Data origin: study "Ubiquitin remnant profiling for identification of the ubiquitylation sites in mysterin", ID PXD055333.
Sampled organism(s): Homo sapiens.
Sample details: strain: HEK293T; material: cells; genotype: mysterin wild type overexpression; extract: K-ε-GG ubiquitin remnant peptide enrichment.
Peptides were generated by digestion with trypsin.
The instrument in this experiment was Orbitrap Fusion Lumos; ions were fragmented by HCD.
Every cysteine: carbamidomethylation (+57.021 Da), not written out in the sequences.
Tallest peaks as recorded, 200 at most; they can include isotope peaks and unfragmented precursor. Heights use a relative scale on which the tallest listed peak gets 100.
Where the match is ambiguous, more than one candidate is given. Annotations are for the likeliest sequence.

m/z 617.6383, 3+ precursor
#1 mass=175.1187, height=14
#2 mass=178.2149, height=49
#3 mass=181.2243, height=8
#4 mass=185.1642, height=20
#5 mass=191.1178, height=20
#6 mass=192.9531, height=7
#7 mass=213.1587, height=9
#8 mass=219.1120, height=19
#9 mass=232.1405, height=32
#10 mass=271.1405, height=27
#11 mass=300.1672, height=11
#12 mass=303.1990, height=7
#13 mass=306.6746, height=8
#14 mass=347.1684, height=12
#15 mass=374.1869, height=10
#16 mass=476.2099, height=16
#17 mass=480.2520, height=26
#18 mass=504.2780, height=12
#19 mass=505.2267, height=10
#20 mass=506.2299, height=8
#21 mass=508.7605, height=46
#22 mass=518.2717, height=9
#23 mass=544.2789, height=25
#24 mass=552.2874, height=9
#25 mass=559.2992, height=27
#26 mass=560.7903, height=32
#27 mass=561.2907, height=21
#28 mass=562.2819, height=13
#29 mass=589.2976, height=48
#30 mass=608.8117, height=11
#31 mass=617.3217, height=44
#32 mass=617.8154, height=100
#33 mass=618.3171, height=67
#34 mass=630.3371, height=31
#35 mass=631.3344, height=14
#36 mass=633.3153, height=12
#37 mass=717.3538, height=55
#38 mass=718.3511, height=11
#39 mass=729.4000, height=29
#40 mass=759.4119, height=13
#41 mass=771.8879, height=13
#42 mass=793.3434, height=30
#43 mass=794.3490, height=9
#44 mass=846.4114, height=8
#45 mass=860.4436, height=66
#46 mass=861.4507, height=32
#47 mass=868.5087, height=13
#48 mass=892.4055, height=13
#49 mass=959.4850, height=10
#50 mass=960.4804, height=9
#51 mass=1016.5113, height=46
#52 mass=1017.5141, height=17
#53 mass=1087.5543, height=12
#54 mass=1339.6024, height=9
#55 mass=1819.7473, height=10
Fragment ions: 175.1187: y1 +R, 562.2819: y4 +CQV, 633.3153: y5 +A, 793.3434: y6 +C, 892.4055: y7 +V, 1339.6024: y12, 213.1587: b2 +VL, 959.4850: b9, 480.2520: b9^2+, 185.1642: a2, 794.3490: y6 iso1, 960.4804: b9 iso1
Proposed sequence: VLGK(gg)GGFGEVCACQVR, strong
Modified residues: a diglycine remnant of ubiquitin on K4 | Calculated monoisotopic mass: 1849.8927 Da | Mass error: +0.2 ppm | Explained intensity: 14% | Bond coverage: 7 of 15 | Measured neutral mass: 1849.893 Da | Order not shown by the fragments: V1-L2, G3-K4, G5-E9, C13-V15